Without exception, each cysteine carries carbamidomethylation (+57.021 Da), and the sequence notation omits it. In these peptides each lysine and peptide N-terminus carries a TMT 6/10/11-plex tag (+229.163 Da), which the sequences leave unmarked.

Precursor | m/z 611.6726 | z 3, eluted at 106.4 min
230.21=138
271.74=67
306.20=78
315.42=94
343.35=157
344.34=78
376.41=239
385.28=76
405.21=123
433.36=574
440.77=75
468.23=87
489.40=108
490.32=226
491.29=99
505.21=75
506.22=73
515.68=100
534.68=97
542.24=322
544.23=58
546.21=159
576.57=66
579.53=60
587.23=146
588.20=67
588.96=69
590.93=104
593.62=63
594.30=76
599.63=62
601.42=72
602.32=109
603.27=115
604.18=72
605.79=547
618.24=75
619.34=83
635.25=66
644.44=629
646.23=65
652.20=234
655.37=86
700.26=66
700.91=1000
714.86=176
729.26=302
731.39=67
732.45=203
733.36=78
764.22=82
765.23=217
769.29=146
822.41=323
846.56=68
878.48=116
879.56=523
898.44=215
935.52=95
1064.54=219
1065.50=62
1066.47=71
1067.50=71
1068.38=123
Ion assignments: 306.20: y2 +MR, 405.21: y3 +V, 542.24: y4 +H, 271.74: y4²⁺, 655.37: y5 +I, 769.29: y6 +N, 385.28: y6²⁺, 898.44: y7 +E, 1068.38: y9 +GI, 534.68: y9²⁺, 729.26: y12²⁺ +QFI, 505.21: b2 +FQ, 652.20: b3 +F, 822.41: b5 +IG, 935.52: b6 +I, 468.23: b6²⁺, 1064.54: b7 +E, 646.23: b9²⁺ +NI, 714.86: b10²⁺ +H, 440.77: y7-H2O²⁺, 635.25: b3-NH3, 605.79: p-H2O³⁺, 1065.50: b7 13C
Peptide matches: {"FQFIGIENIHVMR": "confident"}
Mods: only the fixed ones
Error: -0.6 ppm
Bond coverage: 11 of 12
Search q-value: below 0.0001
Species: Mus musculus
Neutral mass: 1831.996 Da
Stretches of unproven order: M12-R13

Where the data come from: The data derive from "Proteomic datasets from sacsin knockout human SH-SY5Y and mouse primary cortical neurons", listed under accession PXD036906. Derived from Mus musculus. Enzyme: trypsin. How were the ions fragmented? By CID. Fragment tolerance: 0.5 m/z.